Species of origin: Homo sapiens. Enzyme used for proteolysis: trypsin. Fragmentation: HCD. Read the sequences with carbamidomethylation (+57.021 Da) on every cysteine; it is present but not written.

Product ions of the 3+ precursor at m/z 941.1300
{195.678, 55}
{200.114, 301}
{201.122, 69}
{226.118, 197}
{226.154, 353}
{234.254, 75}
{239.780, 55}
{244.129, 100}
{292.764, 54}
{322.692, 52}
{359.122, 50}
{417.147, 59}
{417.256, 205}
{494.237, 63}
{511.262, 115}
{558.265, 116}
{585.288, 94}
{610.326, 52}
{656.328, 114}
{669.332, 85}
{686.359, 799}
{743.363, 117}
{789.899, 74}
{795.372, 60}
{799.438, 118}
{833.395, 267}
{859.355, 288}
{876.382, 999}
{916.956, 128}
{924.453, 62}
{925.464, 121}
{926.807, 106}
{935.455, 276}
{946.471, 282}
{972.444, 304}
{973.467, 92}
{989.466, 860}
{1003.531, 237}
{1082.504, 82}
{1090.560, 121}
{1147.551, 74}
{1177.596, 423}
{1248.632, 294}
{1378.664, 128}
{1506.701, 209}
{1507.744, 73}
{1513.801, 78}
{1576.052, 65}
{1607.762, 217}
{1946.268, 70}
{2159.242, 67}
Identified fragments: 417.256 -> y3; 686.359 -> y6; 799.438 -> y7; 1003.531 -> y9; 1090.560 -> y10; 1177.596 -> y11; 1248.632 -> y12; 1506.701 -> y14; 1607.762 -> y15; 916.956 -> y17^2+; 200.114 -> b1; 511.262 -> b4; 876.382 -> b7; 989.466 -> b8; 244.129 -> y2-NH3; 669.332 -> y6-NH3; 795.372 -> y15-H2O^2+; 1147.551 -> y21-NH3^2+; 494.237 -> b4-NH3; 859.355 -> b7-NH3; 972.444 -> b8-NH3; 935.455 -> precursor-NH3^3+; 226.154 -> internal-PK; 585.288 -> internal-PKTEE; 656.328 -> internal-PKTEEA
First choice: (carb)-RPVDSYDIPKTEEASSGFLPGDRNK
Certainty: very high, 99%
Modified residues: carbamylation on the N-terminus
Species: Homo sapiens
Neutral mass: 2820.368 Da
Residues the ladder does not order: P2-D4, S5-D7, P9-K10, G17-F18, P20-D22, R23-K25